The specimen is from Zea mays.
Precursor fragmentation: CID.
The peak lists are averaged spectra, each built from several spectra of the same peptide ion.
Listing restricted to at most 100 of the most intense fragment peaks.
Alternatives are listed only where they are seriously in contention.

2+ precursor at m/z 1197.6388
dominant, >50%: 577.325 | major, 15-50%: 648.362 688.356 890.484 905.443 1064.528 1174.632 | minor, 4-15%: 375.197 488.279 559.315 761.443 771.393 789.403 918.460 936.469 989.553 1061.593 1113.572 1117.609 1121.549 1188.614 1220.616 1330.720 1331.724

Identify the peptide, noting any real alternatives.
* VAGFIAETFQGVGGAVELAPGYLK, 0.99

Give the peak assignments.
b4: 375.197
b5: 488.279
b6: 559.315
y5: 577.325
y6: 648.362
b7: 688.356
y7: 761.443
b8-H2O: 771.393
b8: 789.403
y8: 890.484
y18^2: 918.460
b9: 936.469
y9: 989.553
b10: 1064.528
y11: 1117.609
b11: 1121.549
y12: 1174.632
prec-H2O^2: 1188.614
b12: 1220.616
y14: 1330.720
y14+i: 1331.724